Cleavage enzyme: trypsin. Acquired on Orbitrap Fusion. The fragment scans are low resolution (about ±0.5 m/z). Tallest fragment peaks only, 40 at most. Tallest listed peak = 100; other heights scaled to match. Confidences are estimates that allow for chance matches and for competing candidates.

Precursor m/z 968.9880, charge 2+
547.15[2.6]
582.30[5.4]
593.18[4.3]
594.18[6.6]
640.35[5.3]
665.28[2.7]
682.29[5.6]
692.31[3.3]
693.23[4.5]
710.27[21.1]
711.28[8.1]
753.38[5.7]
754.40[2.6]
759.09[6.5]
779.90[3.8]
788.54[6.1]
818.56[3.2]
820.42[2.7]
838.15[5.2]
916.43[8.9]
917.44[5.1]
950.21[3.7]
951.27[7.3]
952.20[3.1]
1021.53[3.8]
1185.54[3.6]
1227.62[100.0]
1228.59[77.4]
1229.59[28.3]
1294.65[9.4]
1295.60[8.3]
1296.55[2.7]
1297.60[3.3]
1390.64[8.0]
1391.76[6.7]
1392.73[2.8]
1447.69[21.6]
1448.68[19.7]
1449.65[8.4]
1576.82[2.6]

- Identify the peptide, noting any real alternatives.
  FDVQGYPTLYLYTATGK [0.99]

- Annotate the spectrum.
  547.15 b5, 640.35 y6, 682.29 a6, 692.31 b6-H2O, 693.23 b6-NH3, 710.27 b6, 711.28 b6 isotope, 753.38 y7, 754.40 y7 isotope, 788.54 y14++, 916.43 y8, 917.44 y8 isotope, 1021.53 b9, 1227.62 y11, 1228.59 y11 isotope, 1297.60 b11, 1390.64 y12, 1391.76 y12 isotope, 1447.69 y13, 1448.68 y13 isotope